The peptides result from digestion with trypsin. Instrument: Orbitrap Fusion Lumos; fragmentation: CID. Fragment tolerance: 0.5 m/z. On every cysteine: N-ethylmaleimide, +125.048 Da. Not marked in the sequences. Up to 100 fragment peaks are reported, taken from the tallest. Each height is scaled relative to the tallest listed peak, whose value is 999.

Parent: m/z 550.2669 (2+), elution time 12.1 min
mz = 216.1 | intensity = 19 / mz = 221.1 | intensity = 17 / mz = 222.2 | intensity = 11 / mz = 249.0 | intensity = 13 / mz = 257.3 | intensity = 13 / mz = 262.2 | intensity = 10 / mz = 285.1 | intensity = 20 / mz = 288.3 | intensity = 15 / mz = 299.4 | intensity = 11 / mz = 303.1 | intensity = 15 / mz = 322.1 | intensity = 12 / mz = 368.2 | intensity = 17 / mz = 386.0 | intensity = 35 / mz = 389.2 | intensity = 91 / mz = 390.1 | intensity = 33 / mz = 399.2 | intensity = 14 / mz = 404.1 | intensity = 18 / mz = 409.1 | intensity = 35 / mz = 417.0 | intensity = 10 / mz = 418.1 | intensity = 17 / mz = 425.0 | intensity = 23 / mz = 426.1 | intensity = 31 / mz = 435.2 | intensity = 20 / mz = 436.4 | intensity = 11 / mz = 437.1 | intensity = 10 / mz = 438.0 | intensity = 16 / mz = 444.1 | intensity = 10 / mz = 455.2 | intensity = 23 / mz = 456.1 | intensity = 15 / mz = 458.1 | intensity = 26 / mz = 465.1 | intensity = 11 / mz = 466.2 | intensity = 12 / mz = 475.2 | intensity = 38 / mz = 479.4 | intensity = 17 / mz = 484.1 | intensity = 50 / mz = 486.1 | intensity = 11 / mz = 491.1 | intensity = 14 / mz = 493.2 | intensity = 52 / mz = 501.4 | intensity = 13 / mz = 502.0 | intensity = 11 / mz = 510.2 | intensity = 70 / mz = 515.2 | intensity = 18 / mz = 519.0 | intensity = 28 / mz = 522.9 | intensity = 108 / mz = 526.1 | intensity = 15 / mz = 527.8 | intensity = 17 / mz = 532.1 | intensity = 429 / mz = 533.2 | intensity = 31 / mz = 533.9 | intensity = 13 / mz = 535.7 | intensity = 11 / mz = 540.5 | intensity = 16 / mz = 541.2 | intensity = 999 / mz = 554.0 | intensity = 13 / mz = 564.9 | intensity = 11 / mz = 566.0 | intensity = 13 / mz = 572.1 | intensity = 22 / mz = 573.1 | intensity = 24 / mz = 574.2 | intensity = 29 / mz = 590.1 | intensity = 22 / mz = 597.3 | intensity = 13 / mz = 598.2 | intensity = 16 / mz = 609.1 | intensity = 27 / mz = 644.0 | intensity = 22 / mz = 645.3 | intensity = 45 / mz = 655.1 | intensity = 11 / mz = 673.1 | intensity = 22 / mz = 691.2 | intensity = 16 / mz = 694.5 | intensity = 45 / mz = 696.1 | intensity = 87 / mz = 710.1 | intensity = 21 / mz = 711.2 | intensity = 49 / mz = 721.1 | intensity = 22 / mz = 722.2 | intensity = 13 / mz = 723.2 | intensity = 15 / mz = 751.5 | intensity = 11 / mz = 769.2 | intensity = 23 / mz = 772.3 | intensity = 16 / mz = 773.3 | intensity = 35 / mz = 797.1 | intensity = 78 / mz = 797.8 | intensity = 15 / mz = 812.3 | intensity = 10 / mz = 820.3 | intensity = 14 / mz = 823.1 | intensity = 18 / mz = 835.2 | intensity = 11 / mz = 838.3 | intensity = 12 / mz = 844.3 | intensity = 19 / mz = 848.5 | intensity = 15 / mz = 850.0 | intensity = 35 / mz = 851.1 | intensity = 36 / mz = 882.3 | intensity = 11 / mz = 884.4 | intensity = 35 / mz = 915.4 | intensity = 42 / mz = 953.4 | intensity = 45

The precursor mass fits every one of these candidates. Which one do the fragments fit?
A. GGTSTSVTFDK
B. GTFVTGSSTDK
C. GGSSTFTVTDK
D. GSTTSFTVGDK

A (GGTSTSVTFDK). b and y ions matched in the spectrum: 17 for A, 3 for B, 6 for C and 5 for D.

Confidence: 99%
Fragment ions: 409.1 [y3]; 510.2 [y4]; 884.4 [y8]; 590.1 [b7]; 953.4 [b10]; 386.0 [b5-H2O]; 541.2 [precursor-H2O(2+)]